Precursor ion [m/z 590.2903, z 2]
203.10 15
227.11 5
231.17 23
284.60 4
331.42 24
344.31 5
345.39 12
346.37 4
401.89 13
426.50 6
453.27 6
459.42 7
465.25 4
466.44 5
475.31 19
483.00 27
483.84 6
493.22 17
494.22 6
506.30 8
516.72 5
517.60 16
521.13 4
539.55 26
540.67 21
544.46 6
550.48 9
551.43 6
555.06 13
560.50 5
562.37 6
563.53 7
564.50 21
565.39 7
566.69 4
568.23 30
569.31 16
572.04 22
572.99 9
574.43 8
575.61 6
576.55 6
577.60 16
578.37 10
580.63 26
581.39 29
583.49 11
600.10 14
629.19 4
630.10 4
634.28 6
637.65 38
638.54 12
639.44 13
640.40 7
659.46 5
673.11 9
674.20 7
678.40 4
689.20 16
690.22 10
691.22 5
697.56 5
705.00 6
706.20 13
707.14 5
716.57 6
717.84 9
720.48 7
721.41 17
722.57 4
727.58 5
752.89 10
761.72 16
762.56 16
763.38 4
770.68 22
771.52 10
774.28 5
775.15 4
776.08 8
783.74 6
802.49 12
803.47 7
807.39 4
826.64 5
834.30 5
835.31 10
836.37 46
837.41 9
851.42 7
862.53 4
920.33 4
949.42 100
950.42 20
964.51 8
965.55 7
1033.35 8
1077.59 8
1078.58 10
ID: VMLDSQDMLK (confidence 99%)
Calculated monoisotopic mass: 1178.5675 Da; Mass error: -1.3 ppm; Share of listed intensity explained: 27%; Cleavages seen: 7 of 9; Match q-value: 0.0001; Order taken from the database: V1-M2, D7-M8
Assigned peaks:
* 949.42 = y8
* 836.37 = y7
* 581.39 = precursor-H2O++
* 231.17 = b2
* 950.42 = y8 M+1
* 475.31 = y8++
* 721.41 = y6
* 203.10 = a2
* 837.41 = y7 M+1
* 1033.35 = b9
* 506.30 = y4
* 459.42 = b4
* 634.28 = y5
* 344.31 = b3
* 722.57 = y6 M+1
* 920.33 = b8

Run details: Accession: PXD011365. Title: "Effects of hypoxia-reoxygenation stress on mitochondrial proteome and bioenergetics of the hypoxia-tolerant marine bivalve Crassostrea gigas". The sample was sourced from Magallana gigas. The protease here was trypsin. MS2 resolution: low (0.5 m/z tolerance).